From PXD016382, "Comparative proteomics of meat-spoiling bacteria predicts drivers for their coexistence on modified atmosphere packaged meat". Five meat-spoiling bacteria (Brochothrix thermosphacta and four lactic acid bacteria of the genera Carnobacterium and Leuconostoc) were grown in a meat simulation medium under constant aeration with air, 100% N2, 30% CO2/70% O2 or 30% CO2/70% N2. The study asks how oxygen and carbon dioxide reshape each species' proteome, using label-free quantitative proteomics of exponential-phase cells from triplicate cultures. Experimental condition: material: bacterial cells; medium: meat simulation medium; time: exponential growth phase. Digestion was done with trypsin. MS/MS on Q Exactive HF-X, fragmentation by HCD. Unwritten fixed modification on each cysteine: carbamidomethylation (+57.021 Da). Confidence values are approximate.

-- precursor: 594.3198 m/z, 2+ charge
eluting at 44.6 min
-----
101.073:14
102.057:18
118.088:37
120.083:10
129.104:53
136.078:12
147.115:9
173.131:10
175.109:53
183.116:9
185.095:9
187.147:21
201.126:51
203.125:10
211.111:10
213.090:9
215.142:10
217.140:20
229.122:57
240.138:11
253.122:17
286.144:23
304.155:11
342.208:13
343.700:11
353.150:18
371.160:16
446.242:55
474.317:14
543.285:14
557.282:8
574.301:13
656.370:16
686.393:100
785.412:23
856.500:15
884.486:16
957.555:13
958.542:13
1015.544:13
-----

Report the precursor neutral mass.
It is 1186.625 Da, since (m/z − 1.00728) × 2 gives that value.

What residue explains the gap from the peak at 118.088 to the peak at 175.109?
The gap comes to 57.021. The residue that fits is glycine (G), residue mass 57.021.

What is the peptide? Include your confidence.
AKEDVIEVEGV [99%]

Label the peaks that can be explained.
mz,ion
118.088,y1 +V
175.109,y2 +G
304.155,y3 +E
543.285,b5
656.370,b6 +I
785.412,b7 +E
884.486,b8 +V
286.144,y3-H2O
183.116,b2-NH3
342.208,int. VIE
102.057,Imm-E

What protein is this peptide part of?
Translation initiation factor IF-1 (infA, A0A1D2KUH5, Brochothrix thermosphacta), residues 2 to 12.